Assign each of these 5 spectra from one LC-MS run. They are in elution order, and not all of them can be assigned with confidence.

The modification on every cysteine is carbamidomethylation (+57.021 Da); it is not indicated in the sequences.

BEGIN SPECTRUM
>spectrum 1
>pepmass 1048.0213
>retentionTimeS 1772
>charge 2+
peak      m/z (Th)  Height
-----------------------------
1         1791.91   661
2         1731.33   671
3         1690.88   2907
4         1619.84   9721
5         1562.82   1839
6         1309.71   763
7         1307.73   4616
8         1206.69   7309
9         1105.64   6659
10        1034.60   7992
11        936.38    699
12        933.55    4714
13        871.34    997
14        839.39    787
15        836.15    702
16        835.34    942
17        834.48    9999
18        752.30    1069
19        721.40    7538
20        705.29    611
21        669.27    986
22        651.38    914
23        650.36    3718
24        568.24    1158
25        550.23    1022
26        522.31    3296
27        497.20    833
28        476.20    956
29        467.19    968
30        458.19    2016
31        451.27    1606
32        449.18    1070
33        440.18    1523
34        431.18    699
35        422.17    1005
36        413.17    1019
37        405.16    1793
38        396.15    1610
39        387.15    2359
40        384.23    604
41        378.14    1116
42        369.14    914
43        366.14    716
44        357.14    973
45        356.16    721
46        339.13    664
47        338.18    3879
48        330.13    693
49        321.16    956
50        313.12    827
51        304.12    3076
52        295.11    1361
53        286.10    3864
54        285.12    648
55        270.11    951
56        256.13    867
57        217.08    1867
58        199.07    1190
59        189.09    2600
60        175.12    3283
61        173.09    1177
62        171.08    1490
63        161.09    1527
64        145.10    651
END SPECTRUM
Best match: TSDTAGD[Dehydrated]GTTTATVLAQAIYR, probability 0.75 or TSDTAGDGT[Dehydrated]TTATVLAQAIYR, probability 0.15 or another sequence or form, probability 0.10
Matched peaks (top candidate): 145.10 -> int TA-CO, 161.09 -> a(2), 171.08 -> b(2)-H2O, 173.09 -> int TA, 175.12 -> y(1), 189.09 -> b(2), 199.07 -> int DT-H2O, 217.08 -> int DT, 286.10 -> b(3)-H2O, 304.12 -> b(3), 313.12 -> int GD[Dehydrated]GT, 321.16 -> y(2)-NH3, 338.18 -> y(2), 357.14 -> int D[Dehydrated]GTT, 384.23 -> int LAQA, 387.15 -> b(4)-H2O, 405.16 -> b(4), 451.27 -> y(3), 458.19 -> b(5)-H2O, 476.20 -> b(5), 522.31 -> y(4), 650.36 -> y(5), 721.40 -> y(6), 834.48 -> y(7), 871.34 -> b(10)-H2O, 933.55 -> y(8), 1034.60 -> y(9), 1105.64 -> y(10), 1206.69 -> y(11), 1307.73 -> y(12), 1562.82 -> y(15), 1619.84 -> y(16), 1690.88 -> y(17), 1791.91 -> y(18)

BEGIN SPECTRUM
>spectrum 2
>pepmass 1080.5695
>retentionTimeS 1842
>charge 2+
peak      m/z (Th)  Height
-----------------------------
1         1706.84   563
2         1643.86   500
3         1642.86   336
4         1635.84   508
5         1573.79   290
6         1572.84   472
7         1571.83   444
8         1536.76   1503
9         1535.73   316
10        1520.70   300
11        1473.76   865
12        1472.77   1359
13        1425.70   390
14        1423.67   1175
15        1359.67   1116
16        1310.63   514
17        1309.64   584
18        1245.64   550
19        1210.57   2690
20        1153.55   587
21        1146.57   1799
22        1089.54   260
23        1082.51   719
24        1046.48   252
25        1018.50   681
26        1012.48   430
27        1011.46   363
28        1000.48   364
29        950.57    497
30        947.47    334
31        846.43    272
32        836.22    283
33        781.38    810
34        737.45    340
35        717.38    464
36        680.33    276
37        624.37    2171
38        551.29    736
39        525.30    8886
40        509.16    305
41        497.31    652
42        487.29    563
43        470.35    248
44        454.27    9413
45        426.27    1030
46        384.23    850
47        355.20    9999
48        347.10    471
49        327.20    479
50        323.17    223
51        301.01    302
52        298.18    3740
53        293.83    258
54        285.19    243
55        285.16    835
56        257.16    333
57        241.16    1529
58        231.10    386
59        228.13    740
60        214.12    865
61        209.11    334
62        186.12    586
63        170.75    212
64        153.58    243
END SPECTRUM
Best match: [Formyl]-IVGGVAVINVGAATETEM[Oxidation]KEK, probability 0.90
Chemical formula: C92H158N24O33S
Bonds covered: 15 of 20
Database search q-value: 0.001
Residues the ladder does not order: I1-V2, T14-E15, M18-K21
Matched peaks: 186.12 -> int NV-CO, 214.12 -> int NV, 228.13 -> int IN, 231.10 -> int TE, 241.16 -> b(2), 285.16 -> int GGVA, 298.18 -> b(3), 327.20 -> a(4), 355.20 -> b(4), 384.23 -> int INVG, 426.27 -> a(5), 454.27 -> b(5), 487.29 -> y(4)-CH4SO, 497.31 -> a(6), 525.30 -> b(6), 551.29 -> y(4), 624.37 -> b(7), 680.33 -> y(5), 717.38 -> y(6)-CH4SO, 737.45 -> b(8), 781.38 -> y(6), 947.47 -> y(8)-CH4SO, 950.57 -> b(10), 1011.46 -> y(8), 1018.50 -> y(9)-CH4SO, 1082.51 -> y(9), 1146.57 -> y(11)-CH4SO, 1153.55 -> y(10), 1210.57 -> y(11), 1245.64 -> y(12)-CH4SO, 1309.64 -> y(12), 1359.67 -> y(13)-CH4SO, 1423.67 -> y(13), 1472.77 -> y(14)-CH4SO, 1536.76 -> y(14), 1571.83 -> y(15)-CH4SO, 1572.84 -> y(15)-CH4SO iso1, 1635.84 -> y(15), 1642.86 -> y(16)-CH4SO, 1643.86 -> y(16)-CH4SO iso1

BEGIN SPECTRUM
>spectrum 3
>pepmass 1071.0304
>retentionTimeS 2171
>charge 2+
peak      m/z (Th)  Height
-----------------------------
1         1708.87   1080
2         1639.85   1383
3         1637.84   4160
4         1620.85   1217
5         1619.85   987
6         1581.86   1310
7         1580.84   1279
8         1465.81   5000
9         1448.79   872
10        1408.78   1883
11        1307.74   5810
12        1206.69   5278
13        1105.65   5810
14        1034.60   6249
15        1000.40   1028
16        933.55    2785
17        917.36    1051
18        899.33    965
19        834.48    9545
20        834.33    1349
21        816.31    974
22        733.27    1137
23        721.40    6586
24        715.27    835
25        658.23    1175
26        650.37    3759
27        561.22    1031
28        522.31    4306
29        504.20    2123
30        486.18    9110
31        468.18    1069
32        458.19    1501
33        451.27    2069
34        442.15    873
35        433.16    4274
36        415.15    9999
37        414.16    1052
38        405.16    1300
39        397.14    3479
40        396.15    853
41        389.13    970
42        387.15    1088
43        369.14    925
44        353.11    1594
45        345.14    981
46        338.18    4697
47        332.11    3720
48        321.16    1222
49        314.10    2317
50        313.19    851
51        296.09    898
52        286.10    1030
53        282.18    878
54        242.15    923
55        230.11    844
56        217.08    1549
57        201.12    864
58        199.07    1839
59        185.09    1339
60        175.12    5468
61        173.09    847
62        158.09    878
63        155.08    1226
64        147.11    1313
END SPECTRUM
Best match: [Formyl]-TSDTAGDGTTTATVLAQAIYR, probability 0.85 or another sequence or form, probability 0.15
Chemical formula: C89H145N25O36
Bonds covered: 19 of 20
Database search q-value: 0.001
Residues the ladder does not order: T1-S2
Matched peaks: 155.08 -> int TA-H2O, 158.09 -> y(1)-NH3, 173.09 -> int TA, 175.12 -> y(1), 199.07 -> b(2)-H2O, 201.12 -> int TV, 217.08 -> b(2), 230.11 -> int TAG, 313.19 -> int LAQ, 314.10 -> b(3)-H2O, 321.16 -> y(2)-NH3, 332.11 -> b(3), 338.18 -> y(2), 345.14 -> int DTAG, 405.16 -> a(4), 415.15 -> b(4)-H2O, 433.16 -> b(4), 451.27 -> y(3), 486.18 -> b(5)-H2O, 504.20 -> b(5), 522.31 -> y(4), 561.22 -> b(6), 650.37 -> y(5), 658.23 -> b(7)-H2O, 715.27 -> b(8)-H2O, 721.40 -> y(6), 733.27 -> b(8), 816.31 -> b(9)-H2O, 834.33 -> b(9), 834.48 -> y(7), 917.36 -> b(10)-H2O, 933.55 -> y(8), 1034.60 -> y(9), 1105.65 -> y(10), 1206.69 -> y(11), 1307.74 -> y(12), 1408.78 -> y(13), 1448.79 -> y(14)-NH3, 1465.81 -> y(14), 1580.84 -> y(15), 1619.85 -> y(16)-H2O, 1620.85 -> y(16)-H2O iso1, 1637.84 -> y(16), 1708.87 -> y(17)

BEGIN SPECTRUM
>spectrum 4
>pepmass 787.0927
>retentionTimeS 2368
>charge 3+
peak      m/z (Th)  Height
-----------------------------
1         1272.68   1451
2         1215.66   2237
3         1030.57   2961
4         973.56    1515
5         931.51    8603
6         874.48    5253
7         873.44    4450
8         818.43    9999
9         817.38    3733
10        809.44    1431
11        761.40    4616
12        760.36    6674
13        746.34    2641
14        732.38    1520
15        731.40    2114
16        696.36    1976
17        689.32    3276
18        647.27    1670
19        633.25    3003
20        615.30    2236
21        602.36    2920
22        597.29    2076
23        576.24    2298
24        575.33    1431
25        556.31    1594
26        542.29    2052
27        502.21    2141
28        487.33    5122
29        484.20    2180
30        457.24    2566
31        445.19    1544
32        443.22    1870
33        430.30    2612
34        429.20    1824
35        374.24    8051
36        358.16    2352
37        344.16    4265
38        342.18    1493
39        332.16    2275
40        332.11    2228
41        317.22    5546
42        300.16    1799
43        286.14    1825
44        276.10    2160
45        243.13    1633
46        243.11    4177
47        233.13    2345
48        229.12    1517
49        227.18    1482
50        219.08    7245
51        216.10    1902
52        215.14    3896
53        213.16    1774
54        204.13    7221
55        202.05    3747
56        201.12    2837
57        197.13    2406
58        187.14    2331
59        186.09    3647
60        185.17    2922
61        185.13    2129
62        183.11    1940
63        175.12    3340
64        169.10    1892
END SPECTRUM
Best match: no reliable match

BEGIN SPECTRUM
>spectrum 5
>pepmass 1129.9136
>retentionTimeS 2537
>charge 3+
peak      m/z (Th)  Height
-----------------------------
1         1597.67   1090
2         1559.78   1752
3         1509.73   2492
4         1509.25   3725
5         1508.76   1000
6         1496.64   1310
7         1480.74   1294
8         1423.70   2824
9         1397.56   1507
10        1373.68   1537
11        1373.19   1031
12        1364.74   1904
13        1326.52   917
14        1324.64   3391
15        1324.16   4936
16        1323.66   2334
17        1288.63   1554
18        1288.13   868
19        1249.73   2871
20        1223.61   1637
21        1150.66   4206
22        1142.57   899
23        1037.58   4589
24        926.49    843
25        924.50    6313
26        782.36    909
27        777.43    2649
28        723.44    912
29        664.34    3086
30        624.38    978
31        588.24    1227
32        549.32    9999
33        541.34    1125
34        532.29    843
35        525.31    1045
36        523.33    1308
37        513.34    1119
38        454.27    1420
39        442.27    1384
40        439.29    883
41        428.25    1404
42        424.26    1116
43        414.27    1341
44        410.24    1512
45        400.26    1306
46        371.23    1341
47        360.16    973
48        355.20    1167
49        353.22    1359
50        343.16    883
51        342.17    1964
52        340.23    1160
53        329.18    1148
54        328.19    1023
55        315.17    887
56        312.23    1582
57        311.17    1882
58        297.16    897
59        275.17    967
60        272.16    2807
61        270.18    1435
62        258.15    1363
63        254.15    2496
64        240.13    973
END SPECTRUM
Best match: VGLTGLTVAEYFRDEEN[Deamidated]QDVLLFIDNIFR, probability 0.75 or VGLTGLTVAEYFRDEENQ[Deamidated]DVLLFIDNIFR, probability 0.10 or another sequence or form, probability 0.15
Matched peaks (top candidate): 254.15 -> int GLT-H2O, 270.18 -> b(3), 272.16 -> int GLT, 328.19 -> int DVL, 329.18 -> int GLTG, 343.16 -> int QDV, 353.22 -> b(4)-H2O, 371.23 -> b(4), 400.26 -> a(5), 410.24 -> b(5)-H2O, 428.25 -> b(5), 513.34 -> a(6), 523.33 -> b(6)-H2O, 532.29 -> y(4)-NH3, 541.34 -> b(6), 549.32 -> y(4), 624.38 -> b(7)-H2O, 664.34 -> y(5), 723.44 -> b(8)-H2O, 777.43 -> y(6), 924.50 -> y(7), 1037.58 -> y(8), 1142.57 -> y(18)^2, 1150.66 -> y(9), 1223.61 -> b(22)-H2O^2, 1249.73 -> y(10), 1288.63 -> y(20)^2, 1373.68 -> y(22)^2, 1480.74 -> y(24)^2, 1509.25 -> y(25)^2, 1559.78 -> y(26)^2

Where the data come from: The sample analysed here came from Nitrospira moscoviensis. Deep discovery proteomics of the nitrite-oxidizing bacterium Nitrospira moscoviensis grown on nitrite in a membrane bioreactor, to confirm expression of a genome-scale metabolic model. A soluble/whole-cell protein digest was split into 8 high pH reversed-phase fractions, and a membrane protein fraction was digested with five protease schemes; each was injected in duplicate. The protein sample was treated with trypsin for digestion. Analysis was carried out on Q Exactive.